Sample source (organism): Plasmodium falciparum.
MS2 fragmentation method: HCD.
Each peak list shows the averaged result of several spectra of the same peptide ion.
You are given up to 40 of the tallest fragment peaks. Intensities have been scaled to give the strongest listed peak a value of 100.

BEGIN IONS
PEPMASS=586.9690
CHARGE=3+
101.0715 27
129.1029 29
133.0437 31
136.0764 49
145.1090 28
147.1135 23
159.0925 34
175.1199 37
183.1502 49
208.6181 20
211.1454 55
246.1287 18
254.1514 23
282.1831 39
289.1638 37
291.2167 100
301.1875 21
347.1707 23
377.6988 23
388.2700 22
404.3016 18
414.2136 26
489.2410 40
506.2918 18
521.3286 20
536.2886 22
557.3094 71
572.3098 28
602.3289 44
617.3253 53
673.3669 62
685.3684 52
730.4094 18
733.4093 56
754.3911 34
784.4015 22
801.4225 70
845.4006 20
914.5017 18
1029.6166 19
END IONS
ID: [+144.1021]-DSPIQC[+57.0215]IQAIAENR [firm]
Modified residues: an iTRAQ 4-plex tag on the N-terminus and carbamidomethylation on C6
Calculated monoisotopic mass: 1757.8852 Da
Explained intensity: 40%
Bonds covered: 10 of 13
Peak assignments: 175.1199 (y1 +R), 289.1638 (y2 +N), 489.2410 (y4 +AE), 602.3289 (y5 +I), 673.3669 (y6 +A), 801.4225 (y7 +Q), 347.1707 (b2 +[+144.1021]-DS), 557.3094 (b4 +PI), 685.3684 (b5 +Q), 845.4006 (b6 +C[+57.0215]), 784.4015 (y7-NH3), 101.0715 (imm. Q), 133.0437 (imm. C(cam)), 145.1090 (tag ion)